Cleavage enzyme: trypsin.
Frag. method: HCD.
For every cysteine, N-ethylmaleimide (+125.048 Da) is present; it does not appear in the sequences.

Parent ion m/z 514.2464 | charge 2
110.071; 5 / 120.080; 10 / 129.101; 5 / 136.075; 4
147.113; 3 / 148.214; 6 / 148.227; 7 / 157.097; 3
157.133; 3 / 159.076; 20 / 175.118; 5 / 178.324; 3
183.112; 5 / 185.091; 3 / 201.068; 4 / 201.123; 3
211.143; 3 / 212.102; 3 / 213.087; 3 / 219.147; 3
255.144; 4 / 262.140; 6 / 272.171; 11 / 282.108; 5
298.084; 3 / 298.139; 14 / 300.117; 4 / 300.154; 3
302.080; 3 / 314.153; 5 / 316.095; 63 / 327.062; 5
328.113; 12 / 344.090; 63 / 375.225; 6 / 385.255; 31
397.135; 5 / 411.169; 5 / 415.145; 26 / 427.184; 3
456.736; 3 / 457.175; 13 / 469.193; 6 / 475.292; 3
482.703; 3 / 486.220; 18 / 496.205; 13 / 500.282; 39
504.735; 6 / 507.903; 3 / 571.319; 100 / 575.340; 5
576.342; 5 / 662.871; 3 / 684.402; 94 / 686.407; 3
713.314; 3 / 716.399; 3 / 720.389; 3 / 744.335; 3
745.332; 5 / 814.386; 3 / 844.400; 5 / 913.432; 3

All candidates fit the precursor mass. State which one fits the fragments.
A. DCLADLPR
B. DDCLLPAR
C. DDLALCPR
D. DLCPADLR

The peptide is DCLADLPR (A).

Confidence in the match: almost certain
Matched peaks: y1 (175.118) | internal-LP (211.143) | y2-NH3 (255.144) | y2 (272.171) | internal-LAD (300.154) | a2 (316.095) | b2 (344.090) | y3 (385.255) | y7^2+ (456.736) | b3 (457.175) | y4 (500.282) | y5 (571.319) | y6 (684.402)